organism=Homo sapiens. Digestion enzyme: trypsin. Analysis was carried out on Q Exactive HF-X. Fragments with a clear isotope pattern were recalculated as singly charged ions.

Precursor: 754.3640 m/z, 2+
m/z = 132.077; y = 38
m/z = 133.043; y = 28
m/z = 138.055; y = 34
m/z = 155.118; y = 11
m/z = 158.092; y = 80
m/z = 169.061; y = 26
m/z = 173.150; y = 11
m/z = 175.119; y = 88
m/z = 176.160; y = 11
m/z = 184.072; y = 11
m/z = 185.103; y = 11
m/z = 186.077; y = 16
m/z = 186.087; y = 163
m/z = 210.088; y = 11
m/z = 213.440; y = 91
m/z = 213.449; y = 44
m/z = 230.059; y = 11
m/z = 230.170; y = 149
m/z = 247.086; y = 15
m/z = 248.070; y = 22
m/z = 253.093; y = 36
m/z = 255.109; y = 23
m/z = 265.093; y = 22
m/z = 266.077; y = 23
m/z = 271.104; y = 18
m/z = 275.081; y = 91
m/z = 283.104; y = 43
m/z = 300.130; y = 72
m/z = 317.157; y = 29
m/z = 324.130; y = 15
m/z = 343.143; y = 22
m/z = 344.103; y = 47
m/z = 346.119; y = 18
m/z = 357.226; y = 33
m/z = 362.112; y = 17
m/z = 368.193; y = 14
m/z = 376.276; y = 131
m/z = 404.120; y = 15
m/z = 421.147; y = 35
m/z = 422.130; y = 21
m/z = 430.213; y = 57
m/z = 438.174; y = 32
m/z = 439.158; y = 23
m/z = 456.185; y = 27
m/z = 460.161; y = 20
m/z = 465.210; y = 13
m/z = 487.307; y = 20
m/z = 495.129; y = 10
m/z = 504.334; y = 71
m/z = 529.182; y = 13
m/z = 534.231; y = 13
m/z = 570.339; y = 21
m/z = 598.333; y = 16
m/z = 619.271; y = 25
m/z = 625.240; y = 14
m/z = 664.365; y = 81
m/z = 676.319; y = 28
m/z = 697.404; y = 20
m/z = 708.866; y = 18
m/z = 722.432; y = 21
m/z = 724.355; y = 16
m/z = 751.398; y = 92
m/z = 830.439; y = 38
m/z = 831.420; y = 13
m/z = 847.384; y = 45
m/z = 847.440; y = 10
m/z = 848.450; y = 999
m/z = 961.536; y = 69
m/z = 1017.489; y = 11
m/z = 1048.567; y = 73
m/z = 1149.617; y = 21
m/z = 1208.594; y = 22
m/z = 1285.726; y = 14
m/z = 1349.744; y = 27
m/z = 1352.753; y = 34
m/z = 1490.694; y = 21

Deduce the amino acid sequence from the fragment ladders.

The precursor m/z of 754.3640 at charge 2+ translates to a neutral mass of 1506.713 Da.

y ions in order from the C-terminus, measured from water plus a proton (19.018):
y1 376.276: +357.258 = K(+229.16)
y2 504.334: +128.058 = Q
y3 664.365: +160.031 = C(+57.02)
y4 751.398: +87.033 = S
y5 848.450: +97.052 = P
y6 961.536: +113.086 = L/I
y7 1048.567: +87.031 = S
y8 1208.594: +160.027 = C(+57.02)
Last y -> MH+ (whole peptide): 299.13 = a gap of unknown composition

b series, N-terminal residue first, counted from a proton (1.007):
b2 186.087: +185.080 = a gap (could be A + N, or G + Q, in either order)
b3 300.130: +114.043 = N
b4 460.161: +160.031 = C(+57.02)

Result: <gap 185.080>NC[Carbamidomethyl]SLPSC[Carbamidomethyl]QK[TMT6plex], incomplete where a mass is shown. Leu and Ile weigh the same, so both are written L.

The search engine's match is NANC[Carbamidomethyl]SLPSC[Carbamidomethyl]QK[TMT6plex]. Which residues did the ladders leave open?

185.080 Da is NA, whose residues add up to 185.080.
Its calculated mass is 1506.712 Da, and the precursor gives 1506.713.

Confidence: 99%
Annotation:
imm. C(cam)	133.043
a2	158.092
b2-NH3	169.061
b2	186.087
int(C[Carbamidomethyl]S-H2O)	230.059
cleaved tag	230.170
int(NC[Carbamidomethyl]-CO)	247.086
int(C[Carbamidomethyl]S)	248.070
int(NC[Carbamidomethyl])	275.081
b3-NH3	283.104
b3	300.130
int(NC[Carbamidomethyl]S-H2O)	344.103
int(ANC[Carbamidomethyl])	346.119
int(NC[Carbamidomethyl]S)	362.112
y1	376.276
b4	460.161
y2-NH3	487.307
y2	504.334
b5-H2O	529.182
y3	664.365
y4	751.398
y5-H2O	830.439
y5-NH3	831.420
y5	848.450
y6	961.536
y7	1048.567
y8	1208.594